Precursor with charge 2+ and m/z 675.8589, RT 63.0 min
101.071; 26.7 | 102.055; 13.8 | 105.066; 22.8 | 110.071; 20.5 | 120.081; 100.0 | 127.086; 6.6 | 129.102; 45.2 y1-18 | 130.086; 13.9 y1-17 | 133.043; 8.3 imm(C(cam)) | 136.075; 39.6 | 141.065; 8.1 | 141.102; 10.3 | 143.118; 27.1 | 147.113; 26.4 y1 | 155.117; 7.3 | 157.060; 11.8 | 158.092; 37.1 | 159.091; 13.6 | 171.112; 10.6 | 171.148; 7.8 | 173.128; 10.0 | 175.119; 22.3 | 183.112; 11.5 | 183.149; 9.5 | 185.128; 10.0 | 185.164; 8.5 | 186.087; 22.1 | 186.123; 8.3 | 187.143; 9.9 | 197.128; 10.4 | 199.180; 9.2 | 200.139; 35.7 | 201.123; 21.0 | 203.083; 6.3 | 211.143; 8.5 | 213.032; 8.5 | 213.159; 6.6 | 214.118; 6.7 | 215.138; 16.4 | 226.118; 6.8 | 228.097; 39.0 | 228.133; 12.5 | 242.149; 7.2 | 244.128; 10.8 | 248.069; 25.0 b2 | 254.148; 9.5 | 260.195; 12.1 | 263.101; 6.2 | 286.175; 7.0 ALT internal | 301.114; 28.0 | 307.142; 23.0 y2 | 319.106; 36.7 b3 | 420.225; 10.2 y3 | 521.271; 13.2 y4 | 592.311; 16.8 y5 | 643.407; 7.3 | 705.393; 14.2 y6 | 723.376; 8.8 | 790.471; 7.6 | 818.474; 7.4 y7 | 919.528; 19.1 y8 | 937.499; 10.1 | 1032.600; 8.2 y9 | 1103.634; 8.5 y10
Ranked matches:
1) SC(cam)ALTLLATLC(cam)K | 99%
Modified residues: carbamidomethylation on C2 and carbamidomethylation on C11; Formula: C57H103N15O18S2; Calculated monoisotopic mass: 1349.7047 Da; Error: -1.1 ppm; Intensity explained: 27%; Bonds covered: 10 of 11; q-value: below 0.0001; From protein: TATA-binding protein interacting (TIP20) domain-containing protein (PTTT1_LOCUS8438, A0A8J9X1Z0); Protein's organism: Phaeodactylum tricornutum; Observed mass: 1349.703 Da; Residues whose order the peaks leave open: S1-C2

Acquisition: The sample was taken from Phaeodactylum tricornutum. Cells grown in Mf medium, then 3 days iron-deficient ± 1 µM Ga(III)-DFCH; sonication with digitonin, acetone precipitation, trypsin digestion, ZipTip desalting; nanoLC C18 50 cm, 2 h gradient, Q Exactive Plus, HCD Top20 DDA. Sample details: material: cells. Enzymatic digestion was performed using trypsin. The measurements were made on Q Exactive Plus.